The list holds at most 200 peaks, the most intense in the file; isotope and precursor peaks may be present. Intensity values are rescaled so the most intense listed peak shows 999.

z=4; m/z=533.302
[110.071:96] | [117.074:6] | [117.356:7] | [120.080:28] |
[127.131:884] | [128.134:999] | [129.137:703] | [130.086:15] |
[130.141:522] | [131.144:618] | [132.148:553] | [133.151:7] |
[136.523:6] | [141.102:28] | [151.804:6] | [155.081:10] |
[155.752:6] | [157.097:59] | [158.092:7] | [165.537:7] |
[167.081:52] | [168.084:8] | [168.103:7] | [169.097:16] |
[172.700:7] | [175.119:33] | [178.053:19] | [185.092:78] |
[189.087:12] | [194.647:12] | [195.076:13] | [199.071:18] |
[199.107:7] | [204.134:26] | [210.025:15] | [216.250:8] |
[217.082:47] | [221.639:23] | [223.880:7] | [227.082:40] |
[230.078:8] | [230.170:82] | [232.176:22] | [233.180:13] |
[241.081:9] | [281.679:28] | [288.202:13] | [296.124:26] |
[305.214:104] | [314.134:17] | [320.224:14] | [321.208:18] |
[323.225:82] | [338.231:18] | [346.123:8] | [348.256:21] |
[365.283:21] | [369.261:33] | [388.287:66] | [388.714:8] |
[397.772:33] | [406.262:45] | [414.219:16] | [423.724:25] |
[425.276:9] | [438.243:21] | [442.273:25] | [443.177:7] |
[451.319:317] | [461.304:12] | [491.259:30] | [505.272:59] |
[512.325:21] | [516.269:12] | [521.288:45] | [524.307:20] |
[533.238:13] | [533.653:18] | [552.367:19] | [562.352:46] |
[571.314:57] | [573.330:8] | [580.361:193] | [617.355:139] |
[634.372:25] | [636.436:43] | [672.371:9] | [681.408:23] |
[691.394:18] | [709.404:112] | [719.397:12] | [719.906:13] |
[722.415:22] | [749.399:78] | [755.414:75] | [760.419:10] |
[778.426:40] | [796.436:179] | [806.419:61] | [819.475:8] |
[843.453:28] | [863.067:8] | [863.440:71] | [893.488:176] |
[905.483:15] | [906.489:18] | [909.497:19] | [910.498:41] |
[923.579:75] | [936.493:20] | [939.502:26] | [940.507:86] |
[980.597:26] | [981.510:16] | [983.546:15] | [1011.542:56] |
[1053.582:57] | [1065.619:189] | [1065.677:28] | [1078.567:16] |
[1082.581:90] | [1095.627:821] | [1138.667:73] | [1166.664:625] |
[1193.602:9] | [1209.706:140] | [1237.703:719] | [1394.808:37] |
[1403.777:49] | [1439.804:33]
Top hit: [+304.2071]-K[+304.2071]GEGDAAPSEEK[+304.2071] [99%]
Modified residues: a TMTpro tag on the N-terminus, a TMTpro tag on K1 and a TMTpro tag on K12
Chemical formula: C73[13C]21H155N17[15N]6O31
Calculated mass: 2129.1786 Da
Intensity explained: 76%
Bonds covered: 11 of 11
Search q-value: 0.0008
Protein match: Neuromodulin (Gap43, P07936)
Species: Rattus norvegicus
Order not fixed by the main ion series: none
What each peak is: 127.131 [reporter ion], 128.134 [reporter ion], 129.137 [reporter ion], 130.141 [reporter ion], 131.144 [reporter ion], 132.148 [reporter ion], 133.151 [reporter ion], 141.102 [internal AP-CO], 157.097 [internal PS-CO], 167.081 [internal PS-H2O], 168.084 [internal PS-H2O 13C], 169.097 [internal AP], 185.092 [internal PS], 189.087 [internal SE-CO], 199.071 [internal SE-H2O], 217.082 [internal SE], 281.679 [y2-H2O(2+)], 296.124 [internal PSE-H2O], 305.214 [intact tag], 314.134 [internal PSE], 346.123 [internal SEE], 369.261 [b1(2+)], 397.772 [b2(2+)], 438.243 [y5-H2O(2+)], 443.177 [internal PSEE], 451.319 [y1], 562.352 [y2-H2O], 580.361 [y2], 691.394 [y3-H2O], 709.404 [y3], 778.426 [y4-H2O], 796.436 [y4], 893.488 [y5], 923.579 [b3], 980.597 [b4], 1095.627 [b5], 1138.667 [a6], 1166.664 [b6], 1209.706 [a7], 1237.703 [b7], 1403.777 [b9-H2O]

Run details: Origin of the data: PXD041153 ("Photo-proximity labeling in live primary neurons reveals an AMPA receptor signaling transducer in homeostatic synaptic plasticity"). Sample from Rattus norvegicus. The digestion used trypsin. Spectra were acquired on Orbitrap Exploris 480. Multiply charged fragments may be listed at their singly charged m/z, since the data were charge-deconvoluted.